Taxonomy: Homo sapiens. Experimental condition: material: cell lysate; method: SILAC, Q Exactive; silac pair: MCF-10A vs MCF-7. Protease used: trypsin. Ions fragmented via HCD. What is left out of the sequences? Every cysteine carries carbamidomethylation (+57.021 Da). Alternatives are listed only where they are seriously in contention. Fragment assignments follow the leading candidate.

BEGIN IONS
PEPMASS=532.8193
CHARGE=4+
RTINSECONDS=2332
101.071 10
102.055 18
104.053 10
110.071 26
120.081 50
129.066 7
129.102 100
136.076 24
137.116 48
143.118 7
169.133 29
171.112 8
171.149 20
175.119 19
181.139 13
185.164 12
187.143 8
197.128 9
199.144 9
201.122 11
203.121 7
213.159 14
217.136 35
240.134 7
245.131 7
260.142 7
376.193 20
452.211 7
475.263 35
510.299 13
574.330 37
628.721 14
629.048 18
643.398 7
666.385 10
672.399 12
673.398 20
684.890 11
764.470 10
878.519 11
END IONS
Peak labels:
mz,ion
102.06,Imm-E
104.05,Imm-M
175.12,y1
217.14,a2
245.13,b2
376.19,y3
475.26,y4
574.33,y5
643.40,y11 2+
672.40,y17 3+
673.40,y6
764.47,y13 2+
878.52,y15 2+
Rank 1: IMKDILEKKVEKVVVSNR
Confidence: 0.99
Formula: C94H170N26O27S; Error: +1.5 ppm; Intensity explained: 32%; Bonds covered: 10 of 17; Source protein: Heat shock protein HSP 90-alpha (HSP90AA1, P07900)